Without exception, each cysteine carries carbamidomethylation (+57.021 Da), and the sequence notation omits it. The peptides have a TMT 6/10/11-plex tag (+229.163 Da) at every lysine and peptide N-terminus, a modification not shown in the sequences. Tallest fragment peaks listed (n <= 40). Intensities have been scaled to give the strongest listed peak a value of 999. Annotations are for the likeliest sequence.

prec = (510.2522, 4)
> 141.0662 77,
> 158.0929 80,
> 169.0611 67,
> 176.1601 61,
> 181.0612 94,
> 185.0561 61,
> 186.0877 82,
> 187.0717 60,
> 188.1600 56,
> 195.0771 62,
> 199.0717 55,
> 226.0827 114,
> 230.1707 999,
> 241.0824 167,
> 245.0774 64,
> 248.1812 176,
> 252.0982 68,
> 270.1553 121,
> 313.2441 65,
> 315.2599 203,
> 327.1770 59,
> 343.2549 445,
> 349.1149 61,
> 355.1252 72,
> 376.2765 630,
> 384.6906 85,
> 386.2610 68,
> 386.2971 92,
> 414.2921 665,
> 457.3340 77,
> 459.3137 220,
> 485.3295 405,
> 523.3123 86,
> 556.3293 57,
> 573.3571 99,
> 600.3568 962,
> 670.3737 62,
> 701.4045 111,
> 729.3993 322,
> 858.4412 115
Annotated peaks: y1 (376.2765); y2 (523.3123); b1 (343.2549); b2 (414.2921); b3 (485.3295); b4 (600.3568); b5 (729.3993); b6 (858.4412); y2-CH4SO (459.3137); y3-CH4SO (573.3571); a1 (315.2599); a2 (386.2971); a3 (457.3340); a5 (701.4045); internal-NA-CO (158.0929); internal-NA (186.0877); internal-AD (187.0717); internal-DE (245.0774); cleaved tag (230.1707)
Top candidate: LAADEEENADNNM[Oxidation]K (prob. 99%)
Calculated mass: 2036.9726 Da
Mass error: +3.5 ppm
Source protein: Transferrin receptor protein 1 (Tfrc, Q62351)
Observed mass: 2036.980 Da
Order taken from the database: E7-N12

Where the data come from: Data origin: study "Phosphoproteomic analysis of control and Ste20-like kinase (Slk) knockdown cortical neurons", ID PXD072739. The analysed material came from Mus musculus. The sample: material: cultured cortical neurons; time: 14-15 days in vitro; medium: Basal Medium Eagle with B-27, FBS, glucose, L-glutamine; extract: phosphopeptide enrichment; mixed conditions: control vector (channels 126-128C) and Slk knockdown shRNA (channels 129N-131). Protease used: trypsin. The fragmentation method was HCD, and the measurements were made on Q Exactive.